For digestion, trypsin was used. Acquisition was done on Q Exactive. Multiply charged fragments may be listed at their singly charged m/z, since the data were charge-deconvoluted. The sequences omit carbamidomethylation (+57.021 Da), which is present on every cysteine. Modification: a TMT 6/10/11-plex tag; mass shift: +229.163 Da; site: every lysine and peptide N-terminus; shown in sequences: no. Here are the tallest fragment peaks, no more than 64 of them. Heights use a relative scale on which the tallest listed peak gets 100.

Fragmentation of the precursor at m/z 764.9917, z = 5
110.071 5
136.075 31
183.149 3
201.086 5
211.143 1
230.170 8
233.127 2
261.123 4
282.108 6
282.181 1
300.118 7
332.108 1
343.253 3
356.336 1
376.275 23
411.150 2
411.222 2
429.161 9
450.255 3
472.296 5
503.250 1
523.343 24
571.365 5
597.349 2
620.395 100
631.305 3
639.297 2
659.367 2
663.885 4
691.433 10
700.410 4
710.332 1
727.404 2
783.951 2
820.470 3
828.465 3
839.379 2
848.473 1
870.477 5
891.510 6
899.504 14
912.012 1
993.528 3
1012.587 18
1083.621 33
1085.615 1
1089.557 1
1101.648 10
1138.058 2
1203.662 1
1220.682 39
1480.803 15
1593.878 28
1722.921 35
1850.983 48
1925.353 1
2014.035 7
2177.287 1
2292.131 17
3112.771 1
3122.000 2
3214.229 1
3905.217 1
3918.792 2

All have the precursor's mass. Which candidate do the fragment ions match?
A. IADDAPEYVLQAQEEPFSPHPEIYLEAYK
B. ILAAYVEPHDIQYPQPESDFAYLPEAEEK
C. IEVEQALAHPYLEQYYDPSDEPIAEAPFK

Candidate C.

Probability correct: 99%
Identified fragments: {"y1": 376.275, "y2": 523.343, "y3": 620.395, "y4": 691.433, "y5": 820.470, "y6": 891.510, "y8": 1101.648, "b1": 343.253, "b2": 472.296, "b3": 571.365, "b4": 700.410, "b5": 828.465, "b6": 899.504, "b7": 1012.587, "b8": 1083.621, "b9": 1220.682, "b10(2+)": 659.367, "b11": 1480.803, "b12": 1593.878, "b13": 1722.921, "b14": 1850.983, "b15": 2014.035, "b17": 2292.131, "b9-NH3": 1203.662, "b17-NH3(2+)": 1138.058, "int(PI-CO)": 183.149, "int(AE)": 201.086, "int(PI)": 211.143, "int(PY-CO)": 233.127, "int(PY)": 261.123, "int(DPS-H2O)": 282.108, "int(PIA)": 282.181, "int(DPS)": 300.118, "int(SDE)": 332.108, "int(EPIA)": 411.222, "int(PSDE)": 429.161, "int(PYLE)": 503.250, "int(PYLEQ)": 631.305, "int(PSDEPI)": 639.297, "Imm-H": 110.071, "Imm-Y": 136.075, "cleaved tag": 230.170}